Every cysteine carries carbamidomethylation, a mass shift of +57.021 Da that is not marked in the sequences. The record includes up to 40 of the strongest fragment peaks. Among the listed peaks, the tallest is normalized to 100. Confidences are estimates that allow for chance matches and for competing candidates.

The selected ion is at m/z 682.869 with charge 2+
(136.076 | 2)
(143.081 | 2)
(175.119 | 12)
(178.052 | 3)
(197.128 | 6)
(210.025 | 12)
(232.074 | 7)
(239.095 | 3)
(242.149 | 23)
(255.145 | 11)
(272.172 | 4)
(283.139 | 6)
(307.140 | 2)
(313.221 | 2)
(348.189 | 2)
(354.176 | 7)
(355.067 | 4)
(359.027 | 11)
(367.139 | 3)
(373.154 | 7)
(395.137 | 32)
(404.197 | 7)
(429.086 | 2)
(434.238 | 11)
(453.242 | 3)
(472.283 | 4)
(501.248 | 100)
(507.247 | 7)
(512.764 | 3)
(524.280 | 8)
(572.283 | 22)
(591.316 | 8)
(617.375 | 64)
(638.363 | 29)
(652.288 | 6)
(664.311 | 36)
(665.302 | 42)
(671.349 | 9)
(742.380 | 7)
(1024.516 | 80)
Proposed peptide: AAVVPGQAVAPPCK (99%)
Modifications: only the fixed ones
Explained intensity: 47%
Backbone bonds with an ion: 9 of 13
Observed mass: 1363.723 Da
Ion assignments: {"307.14": "y2", "404.20": "y3", "501.25": "y4", "572.28": "y5", "671.35": "y6", "742.38": "y7", "1024.52": "y10", "512.76": "y10^2", "143.08": "b2", "242.15": "b3", "197.13": "int VP", "283.14": "int PGQ", "354.18": "int PGQA", "453.24": "int PGQAV", "524.28": "int PGQAVA"}

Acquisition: The material is from Chlamydomonas reinhardtii. Conditions of this sample: material: isolated lipid droplets; treatment: nitrogen starvation; genotype: abhd1-1 knockout. The digest was prepared with trypsin. Analysis was carried out on Q Exactive HF.